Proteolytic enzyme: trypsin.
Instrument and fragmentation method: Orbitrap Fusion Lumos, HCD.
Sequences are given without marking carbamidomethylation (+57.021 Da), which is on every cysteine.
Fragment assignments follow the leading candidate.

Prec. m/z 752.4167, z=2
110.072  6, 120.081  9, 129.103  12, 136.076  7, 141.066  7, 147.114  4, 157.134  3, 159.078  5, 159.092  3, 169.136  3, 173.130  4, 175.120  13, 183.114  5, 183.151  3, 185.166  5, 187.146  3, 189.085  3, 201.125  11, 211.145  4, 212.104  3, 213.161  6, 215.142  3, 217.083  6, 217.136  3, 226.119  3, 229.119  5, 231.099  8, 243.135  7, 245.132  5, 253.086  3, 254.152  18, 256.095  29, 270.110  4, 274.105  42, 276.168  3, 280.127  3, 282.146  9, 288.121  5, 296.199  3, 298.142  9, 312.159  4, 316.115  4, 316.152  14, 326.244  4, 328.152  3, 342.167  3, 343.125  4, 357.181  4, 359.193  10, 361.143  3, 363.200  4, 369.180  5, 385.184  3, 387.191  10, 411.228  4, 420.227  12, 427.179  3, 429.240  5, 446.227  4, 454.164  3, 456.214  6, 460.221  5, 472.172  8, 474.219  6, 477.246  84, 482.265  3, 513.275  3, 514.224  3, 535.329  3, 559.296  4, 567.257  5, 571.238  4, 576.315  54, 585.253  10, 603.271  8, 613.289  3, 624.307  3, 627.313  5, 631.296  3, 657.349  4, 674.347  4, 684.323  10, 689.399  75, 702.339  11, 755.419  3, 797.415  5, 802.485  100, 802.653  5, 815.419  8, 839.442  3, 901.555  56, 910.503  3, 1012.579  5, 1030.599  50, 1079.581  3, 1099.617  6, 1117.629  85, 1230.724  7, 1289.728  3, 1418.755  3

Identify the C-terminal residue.
R = arginine.

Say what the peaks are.
802.485 [y8], 1117.629 [y11], 477.246 [y5], 689.399 [y7], 901.555 [y9], 576.315 [y6], 1030.599 [y10], 274.105 [b3], 256.095 [b3-H2O], 316.152 [int(SDL)], 175.120 [y1], 420.227 [y4], 702.339 [b7], 201.125 [int(LS)], 387.191 [b4], 359.193 [a4], 585.253 [b6-H2O], 684.323 [b7-H2O], 298.142 [int(SDL-H2O)], 603.271 [b6], 815.419 [b8], 141.066 [b2-H2O], 1230.724 [y12], 474.219 [b5], 456.214 [b5-H2O], 217.083 [int(SE)], 213.161 [int(VL)], 1099.617 [y11-H2O], 797.415 [b8-H2O], 183.114 [int(LS-H2O)], 429.240 [int(LSEV)], 159.078 [b2], 229.119 [int(DL)], 460.221 [y5-NH3], 369.180 [b4-H2O], 1012.579 [y10-H2O], 185.166 [int(VL-CO)], 363.200 [y3], 173.130 [int(LS-CO)], 326.244 [int(VLL)], 446.227 [a5], 910.503 [b9-H2O], 276.168 [y2]

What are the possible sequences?
ASDLSEVLLVGGSTR [90%]

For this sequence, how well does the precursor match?
m/z (calc) = 752.4043; error = +16.5 ppm.

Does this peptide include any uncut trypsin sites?
No.